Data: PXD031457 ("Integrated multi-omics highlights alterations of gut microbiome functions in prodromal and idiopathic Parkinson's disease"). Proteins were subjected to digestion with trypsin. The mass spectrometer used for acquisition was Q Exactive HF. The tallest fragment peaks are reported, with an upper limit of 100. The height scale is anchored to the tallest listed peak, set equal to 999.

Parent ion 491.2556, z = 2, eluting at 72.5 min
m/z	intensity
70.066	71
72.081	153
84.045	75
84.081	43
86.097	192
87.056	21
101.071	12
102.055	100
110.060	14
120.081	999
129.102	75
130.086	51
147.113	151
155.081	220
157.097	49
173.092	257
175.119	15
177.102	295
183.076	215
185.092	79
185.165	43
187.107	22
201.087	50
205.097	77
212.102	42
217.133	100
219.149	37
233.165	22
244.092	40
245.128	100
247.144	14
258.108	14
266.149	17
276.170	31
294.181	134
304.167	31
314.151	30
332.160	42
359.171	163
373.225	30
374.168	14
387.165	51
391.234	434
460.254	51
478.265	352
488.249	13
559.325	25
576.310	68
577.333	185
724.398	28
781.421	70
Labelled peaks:
| m/z | ion |
|---|---|
| 120.081 | Imm-F |
| 391.234 | y3 |
| 478.265 | y4 |
| 177.102 | internal GF-28 |
| 173.092 | a2 |
| 183.076 | b2-18 |
| 577.333 | y5 |
| 72.081 | Imm-V |
| 147.113 | y1 |
| 294.181 | y2 |
| 217.133 | internal PF-28 |
| 102.055 | a1 |
| 245.128 | internal PF |
| 185.092 | internal SP |
| 205.097 | internal GF |
| 84.045 | Imm-E-18 |
| 129.102 | y1-18 |
| 70.066 | Imm-P |
| 781.421 | y7 |
| 387.165 | b4-18 |
| 130.086 | y1-17 |
| 460.254 | y4-18 |
| 201.087 | b2 |
| 157.097 | internal SP-28 |
| 84.081 | Imm-K-17 |
| 332.160 | internal SPF |
| 219.149 | internal FV-28 |
| 276.170 | y2-18 |
| 304.167 | internal GFV |
| 314.151 | internal SPF-18 |
| 373.225 | y3-18 |
| 724.398 | y6 |
| 559.325 | y5-18 |
| 187.107 | internal VS |
| 258.108 | b3 |
| 247.144 | internal FV |
Likeliest peptide: EAGFVSPFK, 0.99
Formula: C47H68N10O13
Monoisotopic mass: 980.4967 Da
Observed mass: 980.497 Da
Order not fixed by the main ion series: E1-A2